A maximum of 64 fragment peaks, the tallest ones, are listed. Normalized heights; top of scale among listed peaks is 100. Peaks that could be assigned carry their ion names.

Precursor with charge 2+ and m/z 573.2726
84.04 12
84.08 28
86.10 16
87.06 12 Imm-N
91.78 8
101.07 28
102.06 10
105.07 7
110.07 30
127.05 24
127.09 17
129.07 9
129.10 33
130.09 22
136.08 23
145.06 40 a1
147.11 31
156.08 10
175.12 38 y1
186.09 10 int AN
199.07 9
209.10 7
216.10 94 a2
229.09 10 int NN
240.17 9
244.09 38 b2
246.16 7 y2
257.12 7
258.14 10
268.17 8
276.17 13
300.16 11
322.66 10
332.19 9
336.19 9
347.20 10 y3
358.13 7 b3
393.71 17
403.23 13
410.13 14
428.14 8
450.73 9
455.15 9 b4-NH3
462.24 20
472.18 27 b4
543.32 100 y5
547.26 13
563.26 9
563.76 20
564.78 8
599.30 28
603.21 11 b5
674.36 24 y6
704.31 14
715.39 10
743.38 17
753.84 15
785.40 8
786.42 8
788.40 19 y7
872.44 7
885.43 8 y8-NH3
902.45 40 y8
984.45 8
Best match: [Carbamidomethyl]-DANNMPVTAR 0.60; else D[Carbamidomethyl]ANNMPVTAR 0.10
The peaks do not settle the modification site.
Neutral mass: 1144.531 Da

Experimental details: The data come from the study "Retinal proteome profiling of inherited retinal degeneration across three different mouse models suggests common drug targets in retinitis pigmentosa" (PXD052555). Taxon: Mus musculus. Sample details: material: retina; genotype: Pde6b rd10 homozygous; health: retinitis pigmentosa model; time: postnatal day 38; setting: dark rearing to postnatal day 28, then cyclic light rearing for 9 days; sex: male. Cleaved with trypsin. The instrument in this experiment was Q Exactive; ions were fragmented by HCD.